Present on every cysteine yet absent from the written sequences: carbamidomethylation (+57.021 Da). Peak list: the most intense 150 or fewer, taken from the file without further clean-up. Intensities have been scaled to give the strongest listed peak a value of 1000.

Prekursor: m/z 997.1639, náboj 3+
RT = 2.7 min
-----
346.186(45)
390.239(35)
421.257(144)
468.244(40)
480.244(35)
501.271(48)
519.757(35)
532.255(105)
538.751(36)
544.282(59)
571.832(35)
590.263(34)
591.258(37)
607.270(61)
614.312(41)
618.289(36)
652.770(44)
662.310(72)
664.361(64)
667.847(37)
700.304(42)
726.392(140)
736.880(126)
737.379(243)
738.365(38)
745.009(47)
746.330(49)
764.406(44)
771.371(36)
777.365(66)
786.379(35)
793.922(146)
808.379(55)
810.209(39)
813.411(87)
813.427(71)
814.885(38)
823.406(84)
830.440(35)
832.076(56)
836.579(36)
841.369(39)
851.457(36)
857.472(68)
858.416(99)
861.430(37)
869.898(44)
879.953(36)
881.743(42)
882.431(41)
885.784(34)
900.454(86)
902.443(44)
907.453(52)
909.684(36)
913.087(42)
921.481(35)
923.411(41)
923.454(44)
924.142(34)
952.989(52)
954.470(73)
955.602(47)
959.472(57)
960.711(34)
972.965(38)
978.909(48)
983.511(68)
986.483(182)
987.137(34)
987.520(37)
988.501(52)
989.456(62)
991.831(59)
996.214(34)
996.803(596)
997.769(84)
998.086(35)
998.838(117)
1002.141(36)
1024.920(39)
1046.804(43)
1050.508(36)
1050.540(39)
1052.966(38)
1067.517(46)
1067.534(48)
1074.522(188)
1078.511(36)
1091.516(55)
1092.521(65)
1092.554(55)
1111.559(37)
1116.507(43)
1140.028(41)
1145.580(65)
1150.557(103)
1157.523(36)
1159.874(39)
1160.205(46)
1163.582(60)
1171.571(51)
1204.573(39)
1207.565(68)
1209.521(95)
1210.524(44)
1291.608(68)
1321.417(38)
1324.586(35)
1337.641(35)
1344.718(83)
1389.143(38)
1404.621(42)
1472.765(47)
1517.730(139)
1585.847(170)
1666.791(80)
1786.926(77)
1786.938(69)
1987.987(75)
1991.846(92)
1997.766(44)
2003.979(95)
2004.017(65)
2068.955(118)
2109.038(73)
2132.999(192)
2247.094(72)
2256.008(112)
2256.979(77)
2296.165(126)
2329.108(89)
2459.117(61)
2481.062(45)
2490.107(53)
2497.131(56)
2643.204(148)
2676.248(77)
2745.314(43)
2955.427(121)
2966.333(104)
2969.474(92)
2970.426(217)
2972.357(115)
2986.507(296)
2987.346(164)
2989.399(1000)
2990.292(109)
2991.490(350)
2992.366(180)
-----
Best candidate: ILYPQEIESATVQINSESSSSSAFFVR (fairly high)
Modified residues: none | Formula: C132H205N33O46 | Intensity explained: 17% | Bond coverage: 14 of 26 | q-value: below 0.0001 | Protein: ORC1/DEAH AAA+ ATPase domain-containing protein (D1632_14535, A0A3M7LBG0) | Location: 5-31 | Organism: Chryseobacterium nematophagum | Measured neutral mass: 2988.470 Da | Order not shown by the fragments: L2-Y3, P4-I7, S9-A10, T11-V12, N15-S16, S22-F24, F25-R27
Explained peaks: 2132.999 [y20] | 1074.522 [y10] | 1585.847 [b14] | 421.257 [y3] | 726.392 [y6] | 1517.730 [y14] | 2003.979 [y19] | 900.454 [y8] | 823.406 [y15++] | 1344.718 [b12] | 1786.926 [b16] | 2247.094 [b21-NH3] | 813.427 [y7] | 1291.608 [y24-H2O++] | 857.472 [b7] | 959.472 [y26+++] | 1472.765 [b13] | 923.454 [y17++] | 2745.314 [y25-H2O] | 1404.621 [y13] | 882.431 [y8-H2O] | 814.885 [y15-NH3++] | 390.239 [b3]

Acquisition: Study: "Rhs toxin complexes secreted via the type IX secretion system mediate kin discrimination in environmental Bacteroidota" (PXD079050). Origin (species): Chryseobacterium nematophagum. Overnight culture supernatants were filtered and proteins precipitated with TCA, then digested with trypsin by FASP. Peptides were run by nanoLC on a C18 Aurora column coupled to a timsTOF HT in DDA-PASEF mode. Sample conditions: material: culture supernatant (secreted proteins); time: overnight culture; extract: TCA precipitation. The digest was prepared with trypsin. Run on timsTOF HT.